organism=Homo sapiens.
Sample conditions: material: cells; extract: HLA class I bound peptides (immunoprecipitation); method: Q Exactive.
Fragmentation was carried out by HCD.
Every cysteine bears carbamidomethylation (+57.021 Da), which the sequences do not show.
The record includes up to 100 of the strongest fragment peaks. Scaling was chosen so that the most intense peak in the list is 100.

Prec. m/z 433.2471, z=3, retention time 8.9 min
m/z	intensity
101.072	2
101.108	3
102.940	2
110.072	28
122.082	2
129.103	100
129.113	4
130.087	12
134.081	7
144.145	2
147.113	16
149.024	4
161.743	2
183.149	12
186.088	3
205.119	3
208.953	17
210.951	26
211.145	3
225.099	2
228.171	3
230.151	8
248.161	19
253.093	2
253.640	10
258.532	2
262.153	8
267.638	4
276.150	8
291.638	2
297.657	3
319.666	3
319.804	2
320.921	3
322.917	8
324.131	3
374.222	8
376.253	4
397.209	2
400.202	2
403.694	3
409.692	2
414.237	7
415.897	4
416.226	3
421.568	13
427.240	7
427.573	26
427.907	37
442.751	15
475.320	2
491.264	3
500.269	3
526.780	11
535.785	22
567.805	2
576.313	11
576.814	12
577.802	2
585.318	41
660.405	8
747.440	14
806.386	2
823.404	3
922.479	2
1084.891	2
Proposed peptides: {"KVADHSGQVKTK": 0.99}
Precursor error: +3.4 ppm
Cleavages seen: 10 of 11
Protein's organism: Homo sapiens
Matched peaks: 101.072 is Imm-Q | 101.108 is a1+ | 110.072 is Imm-H | 129.103 is y1-H2O+ | 130.087 is y1-NH3+ | 147.113 is y1+ | 186.088 is internal-GQ | 211.145 is b2-NH3+ | 225.099 is internal-HS | 228.171 is b2+ | 230.151 is y2-H2O+ | 248.161 is y2+ | 253.093 is internal-DH | 267.638 is b5-NH3++ | 276.150 is b5++ | 319.666 is b6++ | 324.131 is internal-ADH | 374.222 is y7++ | 376.253 is y3+ | 397.209 is b4-NH3+ | 403.694 is b8-NH3++ | 414.237 is b4+ | 427.240 is prec-H2O+++ | 427.573 is prec-NH3+++ | 427.907 is prec-NH3+++ M+1 | 442.751 is y8++ | 475.320 is y4+ | 491.264 is y9-H2O++ | 500.269 is y9++ | 526.780 is y10-H2O++ | 535.785 is y10++ | 567.805 is b11-NH3++ | 576.313 is b11++ | 576.814 is y11-NH3++ | 585.318 is y11++ | 660.405 is y6+ | 747.440 is y7+ | 806.386 is b8-NH3+ | 823.404 is b8+ | 922.479 is b9+